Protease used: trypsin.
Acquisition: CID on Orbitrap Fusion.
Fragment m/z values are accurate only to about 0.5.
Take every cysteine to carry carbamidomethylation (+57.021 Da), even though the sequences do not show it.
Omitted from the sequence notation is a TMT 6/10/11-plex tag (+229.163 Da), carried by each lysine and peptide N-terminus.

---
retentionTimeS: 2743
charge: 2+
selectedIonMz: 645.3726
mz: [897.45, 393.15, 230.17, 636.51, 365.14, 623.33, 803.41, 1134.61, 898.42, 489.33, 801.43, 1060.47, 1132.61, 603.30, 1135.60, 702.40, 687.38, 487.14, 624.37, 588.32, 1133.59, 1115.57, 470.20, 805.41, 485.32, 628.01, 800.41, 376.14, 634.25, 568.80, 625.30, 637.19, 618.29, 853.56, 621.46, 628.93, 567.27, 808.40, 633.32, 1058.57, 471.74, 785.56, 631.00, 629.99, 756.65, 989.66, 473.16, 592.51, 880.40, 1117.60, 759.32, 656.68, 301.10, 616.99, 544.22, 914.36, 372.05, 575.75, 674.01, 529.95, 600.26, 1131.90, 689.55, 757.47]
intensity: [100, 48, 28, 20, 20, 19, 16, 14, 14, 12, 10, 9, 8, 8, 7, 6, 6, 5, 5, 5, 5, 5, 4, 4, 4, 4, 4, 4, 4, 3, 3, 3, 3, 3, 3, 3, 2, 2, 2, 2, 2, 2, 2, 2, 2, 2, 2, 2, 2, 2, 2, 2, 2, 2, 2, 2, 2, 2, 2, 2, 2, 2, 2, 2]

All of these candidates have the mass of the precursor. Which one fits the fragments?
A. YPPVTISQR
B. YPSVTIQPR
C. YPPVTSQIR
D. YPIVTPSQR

Final answer: D, YPIVTPSQR. The b and y ions that match come to 4 for A, 4 for B, 4 for C and 10 for D.

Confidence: 0.99
Ion assignments: 487.14 y4 | 588.32 y5 +T | 687.38 y6 +V | 800.41 y7 +I | 897.45 y8 +P | 393.15 b1 +Y | 603.30 b3 +PI | 702.40 b4 +V | 803.41 b5 +T | 1115.57 b8 +PSQ | 470.20 y4-NH3 | 880.40 y8-NH3 | 785.56 b5-H2O | 365.14 a1 | 636.51 precursor-H2O^2+ | 898.42 y8 isotope